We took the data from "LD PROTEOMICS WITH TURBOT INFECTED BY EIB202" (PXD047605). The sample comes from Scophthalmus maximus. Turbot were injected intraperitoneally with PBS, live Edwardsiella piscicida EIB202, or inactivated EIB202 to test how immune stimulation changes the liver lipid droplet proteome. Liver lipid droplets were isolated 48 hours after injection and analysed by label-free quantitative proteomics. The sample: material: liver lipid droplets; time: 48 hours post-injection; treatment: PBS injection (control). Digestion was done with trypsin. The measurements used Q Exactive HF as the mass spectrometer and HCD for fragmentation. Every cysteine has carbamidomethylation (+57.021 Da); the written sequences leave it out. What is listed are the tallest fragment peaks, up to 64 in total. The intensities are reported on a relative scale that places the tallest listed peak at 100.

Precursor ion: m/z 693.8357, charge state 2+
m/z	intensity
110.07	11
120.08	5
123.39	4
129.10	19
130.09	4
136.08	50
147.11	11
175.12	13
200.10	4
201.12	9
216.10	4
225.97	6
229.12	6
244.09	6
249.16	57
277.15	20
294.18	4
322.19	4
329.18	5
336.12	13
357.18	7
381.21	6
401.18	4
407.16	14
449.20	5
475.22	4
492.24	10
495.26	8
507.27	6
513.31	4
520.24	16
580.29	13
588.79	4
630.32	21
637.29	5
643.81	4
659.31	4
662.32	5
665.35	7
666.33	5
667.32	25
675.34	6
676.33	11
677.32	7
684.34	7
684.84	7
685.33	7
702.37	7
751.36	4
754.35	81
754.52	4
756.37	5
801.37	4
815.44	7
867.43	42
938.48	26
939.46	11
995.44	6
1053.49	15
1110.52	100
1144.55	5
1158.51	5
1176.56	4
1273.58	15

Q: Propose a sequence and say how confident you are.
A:
- IYGDALSSGANYR (confident, 99%)

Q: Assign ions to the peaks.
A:
| m/z | ion |
|---|---|
| 136.08 | immonium Y |
| 175.12 | y(1) |
| 201.12 | int LS |
| 216.10 | int SGA |
| 244.09 | int GDA |
| 249.16 | a(2) |
| 277.15 | b(2) |
| 336.12 | int YGD |
| 357.18 | int GDAL |
| 407.16 | int YGDA |
| 449.20 | b(4) |
| 492.24 | a(5) |
| 520.24 | b(5) |
| 580.29 | y(5) |
| 637.29 | y(12)++ |
| 667.32 | y(6) |
| 684.84 | parent-H2O++ |
| 685.33 | parent-NH3++ |
| 754.35 | y(7) |
| 867.43 | y(8) |
| 938.48 | y(9) |
| 1053.49 | y(10) |
| 1110.52 | y(11) |
| 1273.58 | y(12) |

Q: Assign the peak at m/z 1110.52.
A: m/z 1110.52 represents y(11), namely the last 11 residues (GDALSSGANYR), charge 1+.

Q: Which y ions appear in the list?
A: y1, y5, y6, y7, y8, y9, y10, y11 and y12.

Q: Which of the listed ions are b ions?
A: b2, b4 and b5.